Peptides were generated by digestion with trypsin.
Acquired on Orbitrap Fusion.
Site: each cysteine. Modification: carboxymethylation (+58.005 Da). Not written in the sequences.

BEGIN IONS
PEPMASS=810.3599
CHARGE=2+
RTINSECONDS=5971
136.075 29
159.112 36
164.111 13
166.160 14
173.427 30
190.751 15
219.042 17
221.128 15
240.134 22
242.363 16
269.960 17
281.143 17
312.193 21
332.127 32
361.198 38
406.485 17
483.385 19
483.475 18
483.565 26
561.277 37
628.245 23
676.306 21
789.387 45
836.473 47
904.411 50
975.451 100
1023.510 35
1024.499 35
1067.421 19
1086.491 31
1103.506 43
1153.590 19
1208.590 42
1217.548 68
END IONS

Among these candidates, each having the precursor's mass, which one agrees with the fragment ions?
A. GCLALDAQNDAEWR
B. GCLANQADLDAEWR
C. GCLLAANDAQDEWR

Candidate B, GCLANQADLDAEWR.

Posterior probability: 0.99
Marked peaks: 219.042 is b2 | 332.127 is b3 | 361.198 is y2 | 561.277 is y4 | 628.245 is b6-NH3 | 676.306 is y5 | 789.387 is y6 | 904.411 is y7 | 975.451 is y8 | 1086.491 is y9-NH3 | 1103.506 is y9 | 1217.548 is y10